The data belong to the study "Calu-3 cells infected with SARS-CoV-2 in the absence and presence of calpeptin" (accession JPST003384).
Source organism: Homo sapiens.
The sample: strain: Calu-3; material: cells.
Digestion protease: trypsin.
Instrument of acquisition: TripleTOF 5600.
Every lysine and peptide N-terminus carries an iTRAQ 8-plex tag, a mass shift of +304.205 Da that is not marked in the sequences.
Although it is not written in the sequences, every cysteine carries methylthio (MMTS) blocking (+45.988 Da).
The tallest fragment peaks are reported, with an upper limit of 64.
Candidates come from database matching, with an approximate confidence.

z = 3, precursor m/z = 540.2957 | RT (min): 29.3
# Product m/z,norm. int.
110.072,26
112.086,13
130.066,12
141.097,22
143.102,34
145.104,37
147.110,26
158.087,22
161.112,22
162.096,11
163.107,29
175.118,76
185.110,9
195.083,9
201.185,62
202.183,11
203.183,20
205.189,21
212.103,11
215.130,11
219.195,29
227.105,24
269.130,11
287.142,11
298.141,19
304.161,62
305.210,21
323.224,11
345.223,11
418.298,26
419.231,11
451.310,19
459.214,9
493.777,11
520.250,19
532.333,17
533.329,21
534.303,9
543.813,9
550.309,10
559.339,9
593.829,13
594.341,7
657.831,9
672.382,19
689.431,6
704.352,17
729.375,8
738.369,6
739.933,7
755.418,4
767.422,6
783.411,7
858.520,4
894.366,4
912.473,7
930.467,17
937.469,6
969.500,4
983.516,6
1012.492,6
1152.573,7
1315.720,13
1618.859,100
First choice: IDRPEAISEER
ID confidence: confident
Mods: only the fixed ones
Theoretical neutral mass: 1617.8629 Da
Precursor mass error: +1.5 ppm
Explained intensity: 28%
Bond coverage: 8 of 10
From protein: Small COPII coat GTPase SAR1B (SAR1B, Q9Y6B6)
Protein positions: 136-146
Protein's organism: Homo sapiens
Observed mass: 1617.865 Da
Residues the ladder does not order: P4-E5, I7-S8
Assignments: y1 = 175.118; y2 = 304.161; y6 = 704.352; y8 = 930.467; b1 = 418.298; b2 = 533.329; b3 = 689.431; b6²⁺ = 493.777; b8²⁺ = 593.829; b9 = 1315.720; int(PEA) = 298.141; imm R-NH3 = 112.086; cleaved tag = 305.210